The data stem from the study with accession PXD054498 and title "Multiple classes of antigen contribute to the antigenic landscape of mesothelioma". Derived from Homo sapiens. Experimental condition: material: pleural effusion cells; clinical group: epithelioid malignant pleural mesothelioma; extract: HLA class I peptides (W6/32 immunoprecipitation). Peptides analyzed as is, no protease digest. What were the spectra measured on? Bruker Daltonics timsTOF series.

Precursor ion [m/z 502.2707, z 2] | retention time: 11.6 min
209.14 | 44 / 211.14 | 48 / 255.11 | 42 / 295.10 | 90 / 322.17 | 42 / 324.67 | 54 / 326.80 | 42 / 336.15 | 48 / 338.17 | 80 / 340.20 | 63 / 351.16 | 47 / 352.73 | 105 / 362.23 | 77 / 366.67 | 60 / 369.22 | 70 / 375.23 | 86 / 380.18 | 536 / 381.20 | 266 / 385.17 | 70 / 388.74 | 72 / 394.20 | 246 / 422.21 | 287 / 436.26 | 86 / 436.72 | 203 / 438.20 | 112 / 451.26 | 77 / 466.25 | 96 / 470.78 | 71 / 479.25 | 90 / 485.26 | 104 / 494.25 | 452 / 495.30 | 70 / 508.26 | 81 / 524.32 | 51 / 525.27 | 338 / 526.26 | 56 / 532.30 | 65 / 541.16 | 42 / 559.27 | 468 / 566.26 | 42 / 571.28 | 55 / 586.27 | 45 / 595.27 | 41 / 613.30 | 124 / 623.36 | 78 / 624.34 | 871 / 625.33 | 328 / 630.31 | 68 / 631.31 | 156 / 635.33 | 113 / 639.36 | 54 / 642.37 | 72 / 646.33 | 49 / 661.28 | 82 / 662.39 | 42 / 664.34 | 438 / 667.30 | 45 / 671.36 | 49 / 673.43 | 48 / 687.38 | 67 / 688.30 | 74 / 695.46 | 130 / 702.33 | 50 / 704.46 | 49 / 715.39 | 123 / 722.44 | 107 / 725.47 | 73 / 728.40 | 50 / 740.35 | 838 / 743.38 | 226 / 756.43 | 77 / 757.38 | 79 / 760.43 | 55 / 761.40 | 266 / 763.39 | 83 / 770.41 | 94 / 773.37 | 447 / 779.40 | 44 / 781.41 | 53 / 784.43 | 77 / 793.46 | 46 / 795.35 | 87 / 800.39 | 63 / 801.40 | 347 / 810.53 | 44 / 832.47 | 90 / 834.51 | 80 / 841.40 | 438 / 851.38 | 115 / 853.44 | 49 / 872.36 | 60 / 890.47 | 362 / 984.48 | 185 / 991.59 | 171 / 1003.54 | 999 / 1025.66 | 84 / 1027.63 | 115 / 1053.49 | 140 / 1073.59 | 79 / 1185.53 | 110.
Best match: LEHVGQHAL [0.99]
Modifications: none
Calculated monoisotopic mass: 1002.5247 Da
Mass error: +2.2 ppm
Share of listed intensity explained: 30%
Protein match: Zinc finger protein basonuclin-1 (BNC1, Q01954)
Residues: 703-711
Protein's organism: Homo sapiens
Neutral mass: 1002.527 Da
Fragment matches: {"y3": 340.20, "b3": 380.18, "y7^2": 381.20, "internal HVGQ": 422.21, "b8^2": 436.72, "a4": 451.26, "b4": 479.25, "y5-NH3": 508.26, "y5": 525.27, "y6": 624.34, "b6-H2O": 646.33, "b6": 664.34, "y7": 761.40, "b7": 801.40, "y8": 890.47}